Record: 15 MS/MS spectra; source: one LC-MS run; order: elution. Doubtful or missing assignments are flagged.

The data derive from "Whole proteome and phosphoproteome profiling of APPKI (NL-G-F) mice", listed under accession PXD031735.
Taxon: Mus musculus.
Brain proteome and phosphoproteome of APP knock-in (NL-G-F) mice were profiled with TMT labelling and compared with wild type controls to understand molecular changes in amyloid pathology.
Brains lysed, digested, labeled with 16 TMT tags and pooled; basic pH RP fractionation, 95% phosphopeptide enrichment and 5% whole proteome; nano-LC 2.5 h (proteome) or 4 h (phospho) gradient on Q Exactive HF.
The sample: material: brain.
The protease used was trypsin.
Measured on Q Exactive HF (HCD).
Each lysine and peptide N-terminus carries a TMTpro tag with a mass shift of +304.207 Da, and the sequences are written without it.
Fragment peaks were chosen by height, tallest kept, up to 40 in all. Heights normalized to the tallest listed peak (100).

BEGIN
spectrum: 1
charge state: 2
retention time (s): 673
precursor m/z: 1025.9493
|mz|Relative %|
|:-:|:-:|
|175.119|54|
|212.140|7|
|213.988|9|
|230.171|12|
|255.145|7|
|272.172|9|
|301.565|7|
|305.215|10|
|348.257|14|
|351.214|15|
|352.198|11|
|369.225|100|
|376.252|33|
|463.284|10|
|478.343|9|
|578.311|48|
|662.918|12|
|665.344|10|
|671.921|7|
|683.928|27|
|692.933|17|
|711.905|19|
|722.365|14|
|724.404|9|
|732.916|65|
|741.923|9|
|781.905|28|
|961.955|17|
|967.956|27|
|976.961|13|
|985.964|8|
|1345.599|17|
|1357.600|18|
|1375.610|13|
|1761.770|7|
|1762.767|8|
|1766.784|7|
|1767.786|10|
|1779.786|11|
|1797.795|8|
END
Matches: {"ASDSGPSSSSSSSSS(ph)PPR": 0.50, "ASDSGPSS(ph)SSSSSSSPPR": 0.05, "ASDSGPS(ph)SSSSSSSSPPR": 0.05, "ASDSGPSSS(ph)SSSSSSPPR": 0.05, "another sequence or form": 0.35}
Explained peaks for the first candidate: 175.119 -> y1; 255.145 -> y2-17; 272.172 -> y2; 305.215 -> cleaved tag; 348.257 -> a1; 351.214 -> y3-18; 352.198 -> y3-17; 369.225 -> y3; 376.252 -> b1; 463.284 -> b2; 578.311 -> b3; 665.344 -> b4; 722.365 -> b5; 976.961 -> precursor-98^2; 1375.610 -> y15-98

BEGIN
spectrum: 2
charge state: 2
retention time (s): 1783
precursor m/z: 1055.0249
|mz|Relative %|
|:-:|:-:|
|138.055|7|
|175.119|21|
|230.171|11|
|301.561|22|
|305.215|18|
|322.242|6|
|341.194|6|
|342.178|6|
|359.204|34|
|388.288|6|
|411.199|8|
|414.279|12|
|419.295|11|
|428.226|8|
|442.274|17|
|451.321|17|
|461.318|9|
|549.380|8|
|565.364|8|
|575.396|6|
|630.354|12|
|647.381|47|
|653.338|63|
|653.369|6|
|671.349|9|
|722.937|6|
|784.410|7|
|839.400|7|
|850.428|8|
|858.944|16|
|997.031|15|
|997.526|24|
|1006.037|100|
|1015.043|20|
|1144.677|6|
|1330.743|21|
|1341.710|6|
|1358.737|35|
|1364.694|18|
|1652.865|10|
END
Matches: {"RADLNQGIGEPQS(ph)PSR": 0.90}
Explained peaks: 175.119 -> y1; 305.215 -> cleaved tag; 341.194 -> y3-18; 342.178 -> y3-17; 359.204 -> y3; 428.226 -> y4-98; 461.318 -> b1; 630.354 -> b3-17; 647.381 -> b3; 653.338 -> y6-98; 839.400 -> y8-98; 1006.037 -> precursor-98^2; 1330.743 -> a10; 1341.710 -> b10-17; 1358.737 -> b10; 1364.694 -> y13-98; 1652.865 -> b13-98

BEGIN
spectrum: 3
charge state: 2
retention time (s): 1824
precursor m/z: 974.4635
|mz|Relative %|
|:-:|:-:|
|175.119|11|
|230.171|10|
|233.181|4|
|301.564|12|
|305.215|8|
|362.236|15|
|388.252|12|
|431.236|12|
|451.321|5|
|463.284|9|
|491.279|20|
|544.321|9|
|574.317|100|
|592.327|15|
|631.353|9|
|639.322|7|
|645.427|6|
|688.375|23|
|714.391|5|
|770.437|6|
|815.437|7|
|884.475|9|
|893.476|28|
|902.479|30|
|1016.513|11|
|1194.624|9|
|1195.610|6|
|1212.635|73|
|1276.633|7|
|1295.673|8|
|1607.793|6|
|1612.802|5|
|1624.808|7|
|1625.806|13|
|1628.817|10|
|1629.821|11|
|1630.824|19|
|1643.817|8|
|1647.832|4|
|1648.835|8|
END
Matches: {"GET(ph)PVNSTM(ox)SIGQAR": 0.95}
Explained peaks: 175.119 -> y1; 305.215 -> cleaved tag; 362.236 -> b1; 431.236 -> y4; 463.284 -> a2; 491.279 -> b2; 544.321 -> y5; 574.317 -> b3-98; 631.353 -> y6; 714.391 -> y7-64; 770.437 -> b5-98; 815.437 -> y8-64; 884.475 -> b6-98; 1016.513 -> y10-64; 1212.635 -> y12-64; 1276.633 -> y12

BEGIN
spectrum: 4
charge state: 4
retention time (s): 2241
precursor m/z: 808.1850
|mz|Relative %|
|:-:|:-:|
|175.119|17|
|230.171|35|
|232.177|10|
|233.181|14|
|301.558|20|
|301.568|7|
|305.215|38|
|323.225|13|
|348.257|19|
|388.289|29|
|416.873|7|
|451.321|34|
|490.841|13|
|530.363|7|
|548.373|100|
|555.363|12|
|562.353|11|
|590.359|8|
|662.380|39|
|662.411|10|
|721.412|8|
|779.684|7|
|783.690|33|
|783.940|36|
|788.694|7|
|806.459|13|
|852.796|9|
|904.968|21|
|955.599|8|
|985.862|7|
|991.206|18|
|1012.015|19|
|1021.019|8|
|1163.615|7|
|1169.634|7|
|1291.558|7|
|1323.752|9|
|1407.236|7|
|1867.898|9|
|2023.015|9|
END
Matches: {"REGKEDEAS(ph)TDVDEKPK": 0.55, "REGKEDEAST(ph)DVDEKPK": 0.30}
Explained peaks for the first candidate: 305.215 -> cleaved tag; 451.321 -> y1; 490.841 -> y3^2; 530.363 -> y2-18; 548.373 -> y2; 555.363 -> y4^2; 562.353 -> int(KE); 590.359 -> b2; 662.380 -> b6^2; 662.411 -> y6^2; 783.690 -> precursor-98^4; 783.940 -> precursor-98^4+i; 904.968 -> b11-98^2; 1012.015 -> b13-98^2; 1323.752 -> b6; 2023.015 -> b13-98

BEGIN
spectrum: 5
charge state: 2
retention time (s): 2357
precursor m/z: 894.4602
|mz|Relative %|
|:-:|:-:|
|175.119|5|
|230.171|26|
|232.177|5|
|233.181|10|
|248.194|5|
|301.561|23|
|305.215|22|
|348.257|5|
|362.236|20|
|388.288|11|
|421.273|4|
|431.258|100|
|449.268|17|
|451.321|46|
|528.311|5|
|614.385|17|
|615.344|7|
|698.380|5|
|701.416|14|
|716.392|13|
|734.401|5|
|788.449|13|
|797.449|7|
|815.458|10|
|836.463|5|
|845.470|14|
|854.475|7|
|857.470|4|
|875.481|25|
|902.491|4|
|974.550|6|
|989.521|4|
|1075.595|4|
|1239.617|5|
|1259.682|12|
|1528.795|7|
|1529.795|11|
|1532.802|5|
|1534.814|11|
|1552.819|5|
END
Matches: {"GS(ph)PSTVSSSYK": 0.95, "GSPS(ph)TVSSSYK": 0.05}
Explained peaks for the first candidate: 305.215 -> cleaved tag; 362.236 -> b1; 431.258 -> b2-98; 451.321 -> y1; 528.311 -> b3-98; 614.385 -> y2; 615.344 -> b4-98; 701.416 -> y3; 716.392 -> b5-98; 788.449 -> y4; 815.458 -> b6-98; 845.470 -> precursor-98^2; 857.470 -> y5-18; 875.481 -> y5; 902.491 -> b7-98; 974.550 -> y6; 989.521 -> b8-98; 1075.595 -> y7; 1239.617 -> b10-98; 1259.682 -> y9

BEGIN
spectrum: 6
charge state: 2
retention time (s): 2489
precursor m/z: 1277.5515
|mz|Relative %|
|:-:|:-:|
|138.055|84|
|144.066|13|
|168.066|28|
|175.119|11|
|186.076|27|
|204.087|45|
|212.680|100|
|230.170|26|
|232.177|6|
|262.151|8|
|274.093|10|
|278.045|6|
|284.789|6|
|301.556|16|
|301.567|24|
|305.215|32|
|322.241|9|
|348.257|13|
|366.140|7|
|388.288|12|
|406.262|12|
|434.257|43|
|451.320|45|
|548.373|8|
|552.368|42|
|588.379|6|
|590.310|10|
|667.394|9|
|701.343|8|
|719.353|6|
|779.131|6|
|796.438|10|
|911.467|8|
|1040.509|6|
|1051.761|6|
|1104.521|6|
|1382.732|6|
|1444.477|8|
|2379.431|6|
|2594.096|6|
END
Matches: {"ESS(ph)ES(ph)TNTTIEDEDTK": 0.15, "ESS(ph)ESTNTT(ph)IEDEDTK": 0.10, "ES(ph)SES(ph)TNTTIEDEDTK": 0.10, "ESS(ph)ESTNT(ph)TIEDEDTK": 0.10, "another sequence or form": 0.55}
Explained peaks for the first candidate: 305.215 -> cleaved tag; 406.262 -> a1; 434.257 -> b1; 451.320 -> y1; 552.368 -> y2; 590.310 -> b3-98; 667.394 -> y3; 719.353 -> b4-98; 796.438 -> y4; 911.467 -> y5; 1040.509 -> y6

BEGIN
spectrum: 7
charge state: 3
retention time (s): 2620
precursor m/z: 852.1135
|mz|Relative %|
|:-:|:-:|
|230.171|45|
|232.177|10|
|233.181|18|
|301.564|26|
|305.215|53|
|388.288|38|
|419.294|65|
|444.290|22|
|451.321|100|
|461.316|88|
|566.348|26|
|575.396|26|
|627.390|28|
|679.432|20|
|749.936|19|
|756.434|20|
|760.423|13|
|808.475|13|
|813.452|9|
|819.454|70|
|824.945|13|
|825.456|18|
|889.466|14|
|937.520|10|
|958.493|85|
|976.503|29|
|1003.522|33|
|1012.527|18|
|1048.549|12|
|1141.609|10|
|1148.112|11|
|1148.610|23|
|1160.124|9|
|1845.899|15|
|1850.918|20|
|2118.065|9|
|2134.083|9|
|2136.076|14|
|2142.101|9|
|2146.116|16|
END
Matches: {"RPS(ph)ESDKEEELDK": 0.80, "RPSES(ph)DKEEELDK": 0.20}
Explained peaks for the first candidate: 305.215 -> cleaved tag; 451.321 -> y1; 461.316 -> b1; 566.348 -> y2; 627.390 -> b3-98; 679.432 -> y3; 749.936 -> y7^2; 756.434 -> b4-98; 760.423 -> b8-98^2; 808.475 -> y4; 819.454 -> precursor-98^3; 824.945 -> b9-98^2; 889.466 -> b10-98^2; 937.520 -> y5; 958.493 -> b6-98; 1003.522 -> b12-98^2; 1048.549 -> y6-18

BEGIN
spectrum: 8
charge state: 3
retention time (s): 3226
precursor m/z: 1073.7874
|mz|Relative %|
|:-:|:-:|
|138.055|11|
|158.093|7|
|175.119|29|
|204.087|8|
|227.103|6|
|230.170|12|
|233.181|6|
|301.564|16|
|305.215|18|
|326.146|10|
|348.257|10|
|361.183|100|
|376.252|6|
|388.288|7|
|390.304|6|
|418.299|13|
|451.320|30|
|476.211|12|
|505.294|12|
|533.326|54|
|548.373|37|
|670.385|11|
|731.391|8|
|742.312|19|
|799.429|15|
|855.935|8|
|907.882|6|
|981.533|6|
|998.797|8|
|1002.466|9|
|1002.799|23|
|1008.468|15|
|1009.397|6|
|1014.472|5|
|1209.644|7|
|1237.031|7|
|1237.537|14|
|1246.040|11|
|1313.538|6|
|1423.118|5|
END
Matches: {"LDHELS(ph)LDRESEAGTGS(ph)SEHEDGER": 0.35, "LDHELS(ph)LDRESEAGTGSS(ph)EHEDGER": 0.30, "LDHELS(ph)LDRESEAGT(ph)GSSEHEDGER": 0.20}
Explained peaks for the first candidate: 158.093 -> y1-17; 175.119 -> y1; 305.215 -> cleaved tag; 361.183 -> y3; 390.304 -> a1; 418.299 -> b1; 476.211 -> y4; 533.326 -> b2; 670.385 -> b3; 742.312 -> y6; 799.429 -> b4; 855.935 -> b12-98^2; 907.882 -> y17-98^2; 981.533 -> b6-98; 1209.644 -> b8-98; 1313.538 -> y13-98

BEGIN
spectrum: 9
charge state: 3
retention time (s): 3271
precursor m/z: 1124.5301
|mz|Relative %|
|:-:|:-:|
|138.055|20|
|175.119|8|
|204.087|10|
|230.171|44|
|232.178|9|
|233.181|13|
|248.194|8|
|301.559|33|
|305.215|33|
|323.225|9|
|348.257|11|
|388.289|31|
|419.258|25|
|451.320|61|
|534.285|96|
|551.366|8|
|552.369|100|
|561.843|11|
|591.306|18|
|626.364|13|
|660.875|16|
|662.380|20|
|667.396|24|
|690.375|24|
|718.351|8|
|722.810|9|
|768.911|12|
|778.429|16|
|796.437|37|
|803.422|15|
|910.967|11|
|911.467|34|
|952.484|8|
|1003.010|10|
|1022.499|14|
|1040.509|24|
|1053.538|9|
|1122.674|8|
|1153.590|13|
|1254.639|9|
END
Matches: {"NDGVKES(ph)SES(ph)TNTTIEDEDTK": 0.40, "NDGVKES(ph)SEST(ph)NTTIEDEDTK": 0.25, "NDGVKES(ph)SESTNT(ph)TIEDEDTK": 0.15, "another sequence or form": 0.20}
Explained peaks for the first candidate: 305.215 -> cleaved tag; 419.258 -> b1; 451.320 -> y1; 534.285 -> b2; 552.369 -> y2; 561.843 -> b5^2; 591.306 -> b3; 626.364 -> b6^2; 660.875 -> b7-98^2; 662.380 -> a4; 667.396 -> y3; 690.375 -> b4; 768.911 -> b9-98^2; 778.429 -> y4-18; 796.437 -> y4; 911.467 -> y5; 1022.499 -> y6-18; 1040.509 -> y6; 1122.674 -> b5; 1153.590 -> y7; 1254.639 -> y8

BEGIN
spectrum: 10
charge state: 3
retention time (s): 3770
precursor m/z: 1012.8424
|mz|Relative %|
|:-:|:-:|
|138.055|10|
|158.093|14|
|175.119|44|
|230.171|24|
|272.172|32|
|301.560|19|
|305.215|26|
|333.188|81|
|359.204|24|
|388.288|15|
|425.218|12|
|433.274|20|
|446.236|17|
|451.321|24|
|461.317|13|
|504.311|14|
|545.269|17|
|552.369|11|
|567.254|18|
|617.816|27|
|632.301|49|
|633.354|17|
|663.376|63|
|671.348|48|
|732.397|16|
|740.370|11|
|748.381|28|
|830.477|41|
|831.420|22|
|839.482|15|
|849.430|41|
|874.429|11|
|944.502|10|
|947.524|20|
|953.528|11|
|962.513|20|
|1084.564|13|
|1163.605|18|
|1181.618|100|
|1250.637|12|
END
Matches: {"RSDS(ph)QQAVKS(ph)PPLLESPDASR": 0.98}
Explained peaks: 158.093 -> y1-17; 175.119 -> y1; 305.215 -> cleaved tag; 333.188 -> y3; 461.317 -> b1; 545.269 -> y5; 632.301 -> y6; 663.376 -> b3; 732.397 -> b4-98; 874.429 -> y8; 1084.564 -> y10; 1163.605 -> y11-18; 1181.618 -> y11; 1250.637 -> y12-98

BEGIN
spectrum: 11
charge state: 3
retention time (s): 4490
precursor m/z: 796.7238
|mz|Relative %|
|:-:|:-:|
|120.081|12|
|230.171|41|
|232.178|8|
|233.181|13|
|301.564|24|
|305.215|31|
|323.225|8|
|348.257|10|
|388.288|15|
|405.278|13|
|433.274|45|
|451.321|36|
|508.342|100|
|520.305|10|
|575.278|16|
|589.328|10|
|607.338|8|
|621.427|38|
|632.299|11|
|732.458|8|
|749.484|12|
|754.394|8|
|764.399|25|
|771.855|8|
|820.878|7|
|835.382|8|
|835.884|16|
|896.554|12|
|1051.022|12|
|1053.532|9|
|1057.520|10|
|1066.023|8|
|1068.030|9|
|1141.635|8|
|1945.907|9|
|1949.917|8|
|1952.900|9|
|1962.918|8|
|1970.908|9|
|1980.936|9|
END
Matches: {"QSSSS(ph)RDDNMFQIGK": 0.60, "QSSS(ph)SRDDNMFQIGK": 0.35}
Explained peaks for the first candidate: 120.081 -> Imm-F; 305.215 -> cleaved tag; 405.278 -> a1; 433.274 -> b1; 451.321 -> y1; 508.342 -> y2; 520.305 -> b2; 575.278 -> b8-98^2; 589.328 -> b3-18; 607.338 -> b3; 621.427 -> y3; 632.299 -> b9-98^2; 732.458 -> y4-17; 749.484 -> y4; 764.399 -> y10^2; 835.382 -> b12-98^2; 835.884 -> b12-98^2+i; 896.554 -> y5; 1141.635 -> y7

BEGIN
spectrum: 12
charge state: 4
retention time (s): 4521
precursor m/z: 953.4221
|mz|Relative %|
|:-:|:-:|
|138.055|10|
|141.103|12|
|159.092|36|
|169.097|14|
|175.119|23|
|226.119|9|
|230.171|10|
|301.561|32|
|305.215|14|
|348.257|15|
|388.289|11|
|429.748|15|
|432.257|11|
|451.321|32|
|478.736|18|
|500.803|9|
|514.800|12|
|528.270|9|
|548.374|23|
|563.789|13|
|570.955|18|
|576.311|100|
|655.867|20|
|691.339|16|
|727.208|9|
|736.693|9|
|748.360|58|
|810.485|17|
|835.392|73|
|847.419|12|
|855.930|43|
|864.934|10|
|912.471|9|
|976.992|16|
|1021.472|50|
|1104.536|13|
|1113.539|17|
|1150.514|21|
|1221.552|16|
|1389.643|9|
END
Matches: {"RGS(ph)RDVAGPQSESDLEES(ph)GPAAEWSGDGSGSLR": 0.70, "RGS(ph)RDVAGPQSES(ph)DLEESGPAAEWSGDGSGSLR": 0.15, "RGS(ph)RDVAGPQS(ph)ESDLEESGPAAEWSGDGSGSLR": 0.05}
Explained peaks for the first candidate: 141.103 -> int(PA-28); 159.092 -> Imm-W; 169.097 -> int(PA); 175.119 -> y1; 226.119 -> int(PQ); 305.215 -> cleaved tag; 429.748 -> b5-98^2; 432.257 -> y4; 478.736 -> b5^2; 514.800 -> b7-98^2; 528.270 -> b6^2; 563.789 -> b7^2; 576.311 -> y6; 655.867 -> b10-98^2; 691.339 -> y7; 748.360 -> y8; 835.392 -> y9; 864.934 -> b14-98^2; 1021.472 -> y10; 1150.514 -> y11; 1221.552 -> y12; 1389.643 -> y14

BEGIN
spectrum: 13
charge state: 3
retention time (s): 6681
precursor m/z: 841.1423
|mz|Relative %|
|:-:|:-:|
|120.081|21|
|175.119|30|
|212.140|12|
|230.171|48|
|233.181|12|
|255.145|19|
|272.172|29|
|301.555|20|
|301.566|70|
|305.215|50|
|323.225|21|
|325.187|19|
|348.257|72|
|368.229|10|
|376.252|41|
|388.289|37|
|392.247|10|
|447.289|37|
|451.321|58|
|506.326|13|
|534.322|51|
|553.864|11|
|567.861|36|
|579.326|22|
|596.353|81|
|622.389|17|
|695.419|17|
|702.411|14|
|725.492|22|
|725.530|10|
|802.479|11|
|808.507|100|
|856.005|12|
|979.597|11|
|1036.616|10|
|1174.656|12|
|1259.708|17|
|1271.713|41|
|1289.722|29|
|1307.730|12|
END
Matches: {"AASPAKPSS(ph)LDLVPNLPR": 0.70, "AASPAKPS(ph)SLDLVPNLPR": 0.25}
Explained peaks for the first candidate: 175.119 -> y1; 255.145 -> y2-17; 272.172 -> y2; 305.215 -> cleaved tag; 325.187 -> int(PNL); 348.257 -> a1; 368.229 -> y3-17; 376.252 -> b1; 447.289 -> b2; 506.326 -> a3; 534.322 -> b3; 567.861 -> b6^2; 579.326 -> y5-17; 596.353 -> y5; 695.419 -> y6; 702.411 -> b5; 808.507 -> y7; 1036.616 -> y9; 1289.722 -> y12-98

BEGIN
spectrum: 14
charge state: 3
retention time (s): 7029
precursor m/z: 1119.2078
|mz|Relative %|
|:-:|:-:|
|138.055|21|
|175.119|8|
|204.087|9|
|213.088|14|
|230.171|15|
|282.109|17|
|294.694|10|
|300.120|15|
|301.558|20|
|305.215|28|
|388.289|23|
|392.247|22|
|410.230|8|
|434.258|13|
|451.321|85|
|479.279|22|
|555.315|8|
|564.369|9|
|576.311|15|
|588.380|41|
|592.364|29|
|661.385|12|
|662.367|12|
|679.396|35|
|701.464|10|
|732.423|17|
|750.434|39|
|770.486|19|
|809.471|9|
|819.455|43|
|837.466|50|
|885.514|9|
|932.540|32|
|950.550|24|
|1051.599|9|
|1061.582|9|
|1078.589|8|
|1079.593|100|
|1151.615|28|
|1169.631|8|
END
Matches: {"SSLSASLEPDS(ph)LGLGSANSSQDS(ph)LHK": 0.35, "SSLSASLEPDSLGLGS(ph)ANSSQDS(ph)LHK": 0.20, "SSLSASLEPDSLGLGSANSS(ph)QDS(ph)LHK": 0.20, "SSLSASLEPDSLGLGSANS(ph)SQDS(ph)LHK": 0.20}
Explained peaks for the first candidate: 213.088 -> int(PD); 294.694 -> y2^2; 305.215 -> cleaved tag; 392.247 -> b1; 451.321 -> y1; 479.279 -> b2; 564.369 -> a3; 588.380 -> y2; 592.364 -> b3; 661.385 -> b4-18; 679.396 -> b4; 701.464 -> y3; 732.423 -> b5-18; 750.434 -> b5; 770.486 -> y4-98; 809.471 -> a6; 819.455 -> b6-18; 837.466 -> b6; 885.514 -> y5-98; 932.540 -> b7-18; 950.550 -> b7; 1051.599 -> a8; 1061.582 -> b8-18; 1079.593 -> b8

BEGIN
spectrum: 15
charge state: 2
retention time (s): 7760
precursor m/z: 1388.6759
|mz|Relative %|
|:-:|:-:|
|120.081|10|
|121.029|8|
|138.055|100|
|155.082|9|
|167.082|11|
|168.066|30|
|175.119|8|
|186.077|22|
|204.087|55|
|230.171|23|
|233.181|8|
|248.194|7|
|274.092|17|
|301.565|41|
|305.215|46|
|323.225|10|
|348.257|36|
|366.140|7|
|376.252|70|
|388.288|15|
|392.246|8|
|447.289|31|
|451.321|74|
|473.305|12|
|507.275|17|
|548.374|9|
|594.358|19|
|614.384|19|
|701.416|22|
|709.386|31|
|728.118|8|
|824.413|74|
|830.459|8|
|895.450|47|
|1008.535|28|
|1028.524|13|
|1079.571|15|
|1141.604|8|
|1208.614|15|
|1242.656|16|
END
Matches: {"AAFDDAIAELDTLS(ph)EESYK": 0.98}
Explained peaks: 120.081 -> Imm-F; 305.215 -> cleaved tag; 348.257 -> a1; 376.252 -> b1; 447.289 -> b2; 451.321 -> y1; 594.358 -> b3; 614.384 -> y2; 701.416 -> y3; 709.386 -> b4; 824.413 -> b5; 830.459 -> y4; 895.450 -> b6; 1008.535 -> b7; 1028.524 -> y6-98; 1079.571 -> b8; 1141.604 -> y7-98; 1208.614 -> b9; 1242.656 -> y8-98